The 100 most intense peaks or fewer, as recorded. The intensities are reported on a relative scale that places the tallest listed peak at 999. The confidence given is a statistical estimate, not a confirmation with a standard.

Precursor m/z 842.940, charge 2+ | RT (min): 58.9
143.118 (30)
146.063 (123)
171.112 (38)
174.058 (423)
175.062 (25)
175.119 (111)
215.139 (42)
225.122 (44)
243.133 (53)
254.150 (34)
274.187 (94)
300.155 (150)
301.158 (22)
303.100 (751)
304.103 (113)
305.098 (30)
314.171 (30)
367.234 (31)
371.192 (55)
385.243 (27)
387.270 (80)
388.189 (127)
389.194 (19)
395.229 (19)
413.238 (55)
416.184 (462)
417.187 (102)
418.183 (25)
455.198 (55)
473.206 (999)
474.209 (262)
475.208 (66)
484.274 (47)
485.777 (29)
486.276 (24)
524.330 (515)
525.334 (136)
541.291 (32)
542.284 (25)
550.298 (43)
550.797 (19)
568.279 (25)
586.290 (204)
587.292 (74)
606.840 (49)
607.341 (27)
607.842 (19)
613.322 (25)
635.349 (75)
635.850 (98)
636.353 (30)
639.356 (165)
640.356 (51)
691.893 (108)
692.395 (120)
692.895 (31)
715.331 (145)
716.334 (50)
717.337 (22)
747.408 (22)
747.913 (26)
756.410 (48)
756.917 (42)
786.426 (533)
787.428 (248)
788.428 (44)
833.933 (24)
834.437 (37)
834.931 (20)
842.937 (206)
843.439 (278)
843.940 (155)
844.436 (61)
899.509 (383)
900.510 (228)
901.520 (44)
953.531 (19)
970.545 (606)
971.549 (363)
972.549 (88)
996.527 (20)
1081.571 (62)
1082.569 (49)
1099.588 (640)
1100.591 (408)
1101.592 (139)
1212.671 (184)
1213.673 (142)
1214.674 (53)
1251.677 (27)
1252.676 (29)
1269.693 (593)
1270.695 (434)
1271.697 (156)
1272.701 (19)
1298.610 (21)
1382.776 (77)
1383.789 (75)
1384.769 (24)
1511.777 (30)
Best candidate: [+42.0106]-MELGLEAIFDHIVR
ID confidence: 99%
Modifications: acetylation on the N-terminus; Elemental formula: C76H121N19O22S; Calculated mass: 1683.8654 Da; Bonds covered: 13 of 13; Residues whose order the peaks leave open: none
Marked peaks: 143.118 = int LG-CO, 146.063 = a1, 171.112 = int LG, 174.058 = b1, 175.062 = b1+i, 175.119 = y1, 215.139 = int EL-CO, 225.122 = int EL-H2O, 243.133 = int EL, 274.187 = y2, 300.155 = int ELG, 301.158 = int ELG+i, 303.100 = b2, 304.103 = b2+i, 314.171 = int LEA, 371.192 = int GLEA, 387.270 = y3, 388.189 = a3, 389.194 = a3+i, 413.238 = int ELGL, 416.184 = b3, 417.187 = b3+i, 455.198 = b4-H2O, 473.206 = b4, 474.209 = b4+i, 475.208 = b4+2i, 485.777 = y8(2+), 486.276 = y8(2+)+i, 524.330 = y4, 525.334 = y4+i, 541.291 = y9-H2O(2+), 550.298 = y9(2+), 550.797 = y9(2+)+i, 568.279 = b5-H2O, 586.290 = b5, 587.292 = b5+i, 606.840 = y10(2+), 607.341 = y10(2+)+i, 607.842 = y10(2+)+2i, 635.349 = y11(2+), 635.850 = y11(2+)+i, 636.353 = y11(2+)+2i, 639.356 = y5, 640.356 = y5+i, 691.893 = y12(2+), 692.395 = y12(2+)+i, 692.895 = y12(2+)+2i, 715.331 = b6, 716.334 = b6+i, 717.337 = b6+2i, 747.408 = y13-H2O(2+), 747.913 = y13-H2O(2+)+i, 756.410 = y13(2+), 756.917 = y13(2+)+i, 786.426 = y6, 787.428 = y6+i, 788.428 = y6+2i, 833.933 = precursor-H2O(2+), 834.437 = precursor-H2O(2+)+i, 834.931 = precursor-H2O(2+)+2i, 842.937 = precursor(2+), 843.439 = precursor(2+)+i, 843.940 = precursor(2+)+2i, 844.436 = precursor(2+)+3i, 899.509 = y7, 900.510 = y7+i, 901.520 = y7+2i, 970.545 = y8, 971.549 = y8+i, 972.549 = y8+2i, 1081.571 = y9-H2O, 1082.569 = y9-H2O+i, 1099.588 = y9, 1100.591 = y9+i, 1101.592 = y9+2i, 1212.671 = y10, 1213.673 = y10+i, 1214.674 = y10+2i, 1251.677 = y11-H2O, 1252.676 = y11-NH3, 1269.693 = y11, 1270.695 = y11+i, 1271.697 = y11+2i, 1272.701 = y11+3i, 1298.610 = b11, 1382.776 = y12, 1383.789 = y12+i

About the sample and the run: The sample was obtained from Homo sapiens. Fragmentation type: HCD.